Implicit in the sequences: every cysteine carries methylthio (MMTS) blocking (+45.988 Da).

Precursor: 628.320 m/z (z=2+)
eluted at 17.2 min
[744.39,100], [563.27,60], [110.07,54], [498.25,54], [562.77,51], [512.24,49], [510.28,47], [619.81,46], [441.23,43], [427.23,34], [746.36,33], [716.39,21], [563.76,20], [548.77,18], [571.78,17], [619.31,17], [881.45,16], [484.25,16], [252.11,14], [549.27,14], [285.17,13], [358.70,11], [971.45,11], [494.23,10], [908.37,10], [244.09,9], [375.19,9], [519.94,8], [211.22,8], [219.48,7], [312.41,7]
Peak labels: y3 at 375.19; y4 at 512.24; y6 at 746.36; b2 at 285.17; b4 at 510.28; b6 at 744.39; b7 at 881.45; b7++ at 441.23; b8++ at 498.25; b9++ at 562.77; y4-H2O at 494.23; a6 at 716.39; precursor-H2O++ at 619.31; precursor-NH3++ at 619.81; internal NE at 244.09; internal HN at 252.11; Imm-H at 110.07; b9++ M+1 at 563.27
Peptide: RQPQPHHNEL
Estimated probability: 0.99
Modified residues: none
Molecular formula: C53H82N20O16
Explained intensity: 78%
Residues the ladder does not order: R1-Q2, P3-Q4, P5-H6

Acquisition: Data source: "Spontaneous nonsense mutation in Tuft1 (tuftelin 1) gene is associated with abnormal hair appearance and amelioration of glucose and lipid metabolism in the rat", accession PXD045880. Sample species: Rattus norvegicus. Sample details: strain: BXH6 recombinant inbred; material: liver; genotype: wild type. Digestion of the proteins employed trypsin. Fragmentation: HCD; instrument: Orbitrap Exploris 480.